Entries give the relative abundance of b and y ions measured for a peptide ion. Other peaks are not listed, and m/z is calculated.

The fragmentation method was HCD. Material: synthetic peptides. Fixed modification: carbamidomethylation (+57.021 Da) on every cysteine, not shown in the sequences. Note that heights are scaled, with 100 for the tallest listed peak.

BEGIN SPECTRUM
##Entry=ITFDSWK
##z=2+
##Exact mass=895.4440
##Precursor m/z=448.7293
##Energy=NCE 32
MZ, Height, annotation
147.1128, 14, y1
215.1390, 22, b2
333.1921, 29, y2
341.6634, 2, y5++
420.2242, 44, y3
535.2511, 32, y4
682.3195, 80, y5
783.3672, 100, y6
END SPECTRUM

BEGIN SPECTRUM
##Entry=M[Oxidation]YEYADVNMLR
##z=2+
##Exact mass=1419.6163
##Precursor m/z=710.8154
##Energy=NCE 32
MZ, Height, annotation
175.1190, 17, y1
288.2030, 4, y2
311.1060, 53, b2
419.2435, 2, y3
440.1486, 50, b3
533.2864, 14, y4
632.3549, 44, y5
747.3818, 39, y6
818.4189, 59, y7
981.4822, 100, y8
1110.5248, 84, y9
1273.5881, 19, y10
END SPECTRUM

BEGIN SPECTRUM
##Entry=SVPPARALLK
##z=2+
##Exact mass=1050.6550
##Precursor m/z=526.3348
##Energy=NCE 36
MZ, Height, annotation
147.1128, 10, y1
187.1077, 8, b2
260.1969, 3, y2
384.7581, 25, y7++
433.2845, 100, y8++
671.4563, 5, y6
768.5090, 57, y7
865.5618, 49, y8
END SPECTRUM